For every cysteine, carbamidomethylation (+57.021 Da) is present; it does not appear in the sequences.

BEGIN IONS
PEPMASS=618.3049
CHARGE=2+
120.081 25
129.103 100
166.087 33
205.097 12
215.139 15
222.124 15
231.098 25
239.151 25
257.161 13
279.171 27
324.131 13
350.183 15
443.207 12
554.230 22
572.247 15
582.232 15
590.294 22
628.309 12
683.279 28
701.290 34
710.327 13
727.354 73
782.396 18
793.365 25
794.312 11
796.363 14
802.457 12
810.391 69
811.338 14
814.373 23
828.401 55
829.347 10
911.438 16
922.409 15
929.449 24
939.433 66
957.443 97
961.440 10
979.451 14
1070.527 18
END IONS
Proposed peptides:
  KQFGEHTELF [99%]
Modifications: none
Chemical formula: C57H82N14O17
Theoretical neutral mass: 1234.5982 Da
Precursor error: -2.4 ppm
Cleavages seen: 6 of 9
Species: Caenorhabditis elegans
Cleavage: one end was not made by the enzyme
Order not fixed by the main ion series: K1-Q2, F3-E5
Fragment ions:
- 120.081: imm. F
- 166.087: y1
- 205.097: int(FG)
- 231.098: int(TE)
- 239.151: b2-H2O
- 257.161: b2
- 279.171: y2
- 324.131: int(GEH)
- 590.294: b5
- 628.309: y5-H2O
- 710.327: b6-NH3
- 727.354: b6
- 810.391: b7-H2O
- 814.373: y7-H2O
- 828.401: b7
- 929.449: a8
- 939.433: b8-H2O
- 957.443: b8
- 961.440: y8-H2O
- 979.451: y8
- 1070.527: b9

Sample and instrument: Sample source (organism): Caenorhabditis elegans. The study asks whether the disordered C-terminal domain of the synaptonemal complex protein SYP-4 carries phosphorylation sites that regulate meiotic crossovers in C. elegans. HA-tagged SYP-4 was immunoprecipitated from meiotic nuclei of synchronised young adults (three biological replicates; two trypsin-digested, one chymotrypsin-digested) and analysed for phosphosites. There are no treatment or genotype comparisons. Conditions of this sample: strain: syp-4::ha(ie29); gfp::cosa-1(meIs8); genotype: HA-tagged SYP-4, GFP-tagged COSA-1; material: meiotic nuclei from germline; time: young adult (48 hours after L1); medium: peptone-enriched nematode growth medium with E. coli OP50; treatment: bait: anti-HA antibody (SYP-4::HA); extract: anti-HA immunoprecipitation, in-gel digestion. Digestion: chymotrypsin.